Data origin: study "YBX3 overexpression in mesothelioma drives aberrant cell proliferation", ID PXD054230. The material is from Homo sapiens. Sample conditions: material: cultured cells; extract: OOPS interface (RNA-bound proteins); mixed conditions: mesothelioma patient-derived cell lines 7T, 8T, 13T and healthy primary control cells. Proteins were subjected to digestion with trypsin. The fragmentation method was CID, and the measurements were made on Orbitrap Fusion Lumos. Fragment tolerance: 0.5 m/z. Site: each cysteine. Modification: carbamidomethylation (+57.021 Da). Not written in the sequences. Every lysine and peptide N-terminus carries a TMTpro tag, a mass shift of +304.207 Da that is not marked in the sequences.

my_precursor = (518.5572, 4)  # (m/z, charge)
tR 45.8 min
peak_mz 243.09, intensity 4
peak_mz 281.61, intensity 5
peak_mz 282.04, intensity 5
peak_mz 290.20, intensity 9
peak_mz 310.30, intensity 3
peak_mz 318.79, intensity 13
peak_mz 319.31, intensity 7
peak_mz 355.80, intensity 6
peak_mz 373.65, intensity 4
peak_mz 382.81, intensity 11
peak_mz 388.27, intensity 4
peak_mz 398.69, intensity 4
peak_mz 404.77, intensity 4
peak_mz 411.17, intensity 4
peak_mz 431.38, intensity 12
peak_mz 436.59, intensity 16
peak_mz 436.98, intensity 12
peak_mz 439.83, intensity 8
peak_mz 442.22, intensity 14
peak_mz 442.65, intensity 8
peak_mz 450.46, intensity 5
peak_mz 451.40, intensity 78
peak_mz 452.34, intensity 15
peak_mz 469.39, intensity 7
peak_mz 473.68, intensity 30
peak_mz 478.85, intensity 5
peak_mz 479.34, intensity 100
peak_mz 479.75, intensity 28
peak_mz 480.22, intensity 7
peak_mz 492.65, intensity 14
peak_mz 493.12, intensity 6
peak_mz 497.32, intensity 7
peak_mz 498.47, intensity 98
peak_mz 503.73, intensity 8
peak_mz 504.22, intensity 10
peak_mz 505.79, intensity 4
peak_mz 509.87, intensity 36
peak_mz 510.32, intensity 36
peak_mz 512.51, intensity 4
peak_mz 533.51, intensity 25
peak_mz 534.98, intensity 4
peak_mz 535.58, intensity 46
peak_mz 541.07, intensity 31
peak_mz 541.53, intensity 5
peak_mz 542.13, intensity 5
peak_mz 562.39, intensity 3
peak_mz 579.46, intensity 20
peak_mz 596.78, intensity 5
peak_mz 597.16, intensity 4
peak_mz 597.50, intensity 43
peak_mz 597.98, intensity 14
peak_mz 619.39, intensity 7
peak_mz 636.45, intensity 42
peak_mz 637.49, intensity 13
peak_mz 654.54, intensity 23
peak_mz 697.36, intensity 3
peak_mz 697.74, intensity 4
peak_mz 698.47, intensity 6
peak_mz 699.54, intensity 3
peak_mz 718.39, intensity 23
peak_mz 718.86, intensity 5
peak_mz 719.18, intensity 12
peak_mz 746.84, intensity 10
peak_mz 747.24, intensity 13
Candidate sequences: {"KAEGAQNQGQK": 0.99}
Modifications: only the fixed ones | Chemical formula: C70[13C]21H154N20[15N]6O27 | Mass error: -0.3 ppm | Explained intensity: 33% | Protein match: Ribosome-binding protein 1 (RRBP1, Q9P2E9) | Position in protein: 501-511 | Order not shown by the fragments: K1-A5
Peak identities:
y1: 451.40
b6 2+: 597.50
y3: 636.45
b5 2+: 533.51
b8 2+: 718.39
b7 2+: 654.54
y2: 579.46
y1 isotope: 452.34
y3 isotope: 637.49
y3 2+: 318.79
b9 2+: 747.24
y4 2+: 382.81
y6 2+: 504.22
y5 2+: 439.83